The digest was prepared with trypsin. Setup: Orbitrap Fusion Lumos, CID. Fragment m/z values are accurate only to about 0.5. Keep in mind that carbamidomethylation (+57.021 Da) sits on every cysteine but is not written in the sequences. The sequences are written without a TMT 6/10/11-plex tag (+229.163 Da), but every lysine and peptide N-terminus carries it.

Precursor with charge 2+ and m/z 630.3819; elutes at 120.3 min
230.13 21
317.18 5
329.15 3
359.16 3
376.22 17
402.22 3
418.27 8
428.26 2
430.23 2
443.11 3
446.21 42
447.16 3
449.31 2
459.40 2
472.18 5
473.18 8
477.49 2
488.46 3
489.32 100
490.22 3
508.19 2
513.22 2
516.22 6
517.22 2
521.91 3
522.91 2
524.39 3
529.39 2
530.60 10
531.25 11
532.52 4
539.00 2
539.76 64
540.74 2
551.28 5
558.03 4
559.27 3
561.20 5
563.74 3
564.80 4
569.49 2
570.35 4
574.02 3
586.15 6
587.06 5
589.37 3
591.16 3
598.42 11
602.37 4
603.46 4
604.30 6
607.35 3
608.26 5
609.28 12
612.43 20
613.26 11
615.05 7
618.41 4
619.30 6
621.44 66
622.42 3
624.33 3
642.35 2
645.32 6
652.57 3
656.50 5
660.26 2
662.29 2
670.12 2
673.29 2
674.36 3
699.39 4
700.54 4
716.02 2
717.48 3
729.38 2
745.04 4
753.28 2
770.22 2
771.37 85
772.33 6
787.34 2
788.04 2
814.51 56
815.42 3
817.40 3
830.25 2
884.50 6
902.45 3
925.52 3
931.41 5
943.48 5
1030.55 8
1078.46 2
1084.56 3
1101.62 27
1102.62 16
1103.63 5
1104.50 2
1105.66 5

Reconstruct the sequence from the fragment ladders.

In neutral form, the 2+ precursor at m/z 630.3819 has a mass of 1258.749 Da.

y ladder as read from the C-terminus, with water plus a proton (19.018) as the base:
y1 376.22: +357.20 = K(+229.16)
y2 489.32: +113.10 = L/I
y3 604.30: +114.98 = D
y4 717.48: +113.18 = L/I
y5 814.51: +97.03 = P
y6 943.48: +128.97 = E
Remainder from the last y ion to MH+: 316.28 = S with the terminal +229.16

From the N-terminus, the b series, with one proton (1.007) as its origin:
b1 317.18: +316.17 = S with the terminal +229.16
b2 446.21: +129.03 = E
b? 771.37: +325.16 = unidentified residues
b? 884.50: +113.13 = L/I
From the last b ion to the whole peptide (MH+ - H2O): 357.25 = K(+229.16)

SEPLDIK, calculated mass 1258.754 Da, is the peptide that was matched. The steps do not tell L from I, so the letters chosen there are not shown by the ladders.

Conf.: 98%
What each peak is: 489.32: y(2) | 771.37: b(5) | 621.44: parent-H2O++ | 814.51: y(5) | 446.21: b(2) | 376.22: y(1) | 418.27: a(2) | 772.33: b(5) isotope | 884.50: b(6) | 604.30: y(3) | 317.18: b(1) | 943.48: y(6) | 699.39: y(4)-H2O | 925.52: y(6)-H2O | 815.42: y(5) isotope | 717.48: y(4) | 490.22: y(2) isotope | 447.16: b(2) isotope | 428.26: b(2)-H2O